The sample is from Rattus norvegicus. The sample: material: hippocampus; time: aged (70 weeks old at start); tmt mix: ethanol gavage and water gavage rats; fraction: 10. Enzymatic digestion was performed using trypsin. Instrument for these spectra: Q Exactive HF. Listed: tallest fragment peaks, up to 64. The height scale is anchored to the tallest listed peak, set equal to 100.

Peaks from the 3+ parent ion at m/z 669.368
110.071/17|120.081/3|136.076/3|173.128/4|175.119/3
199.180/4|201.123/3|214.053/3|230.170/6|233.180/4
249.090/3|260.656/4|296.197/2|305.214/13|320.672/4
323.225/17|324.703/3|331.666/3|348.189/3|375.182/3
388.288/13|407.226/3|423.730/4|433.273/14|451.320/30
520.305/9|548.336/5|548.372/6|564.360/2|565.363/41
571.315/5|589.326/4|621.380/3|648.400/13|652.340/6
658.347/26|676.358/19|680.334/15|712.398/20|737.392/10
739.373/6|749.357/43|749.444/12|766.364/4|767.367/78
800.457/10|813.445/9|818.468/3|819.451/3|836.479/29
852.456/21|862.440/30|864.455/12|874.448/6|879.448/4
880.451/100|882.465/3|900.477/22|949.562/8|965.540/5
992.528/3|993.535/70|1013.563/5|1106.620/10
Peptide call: [TMTpro]-QSC[Carbamidomethyl]SILISTM[Oxidation]NK[TMTpro]
Reliability: 0.99
Competing matches: none found
Molecular formula: C72[13C]14H150N18[15N]4O27S2
Calculated monoisotopic mass: 2005.0833 Da
Matched intensity: 74%
Backbone bonds with an ion: 11 of 11
Observed mass: 2005.082 Da
Explained peaks:
173.128 internal SI-CO
201.123 internal SI
249.090 internal TM[Oxidation]
305.214 whole tag
348.189 y3-NH3 2+
407.226 y4 2+
433.273 b1
451.320 y1
520.305 b2
548.336 y2-NH3
565.363 y2
648.400 y3-CH4SO
652.340 a3
680.334 b3
712.398 y3
739.373 a4
749.357 b4-H2O
749.444 y4-CH4SO
767.367 b4
813.445 y4
836.479 y5-CH4SO
852.456 a5
862.440 b5-H2O
880.451 b5
882.465 y5-H2O
900.477 y5
949.562 y6-CH4SO
965.540 a6
993.535 b6
1013.563 y6
1106.620 b7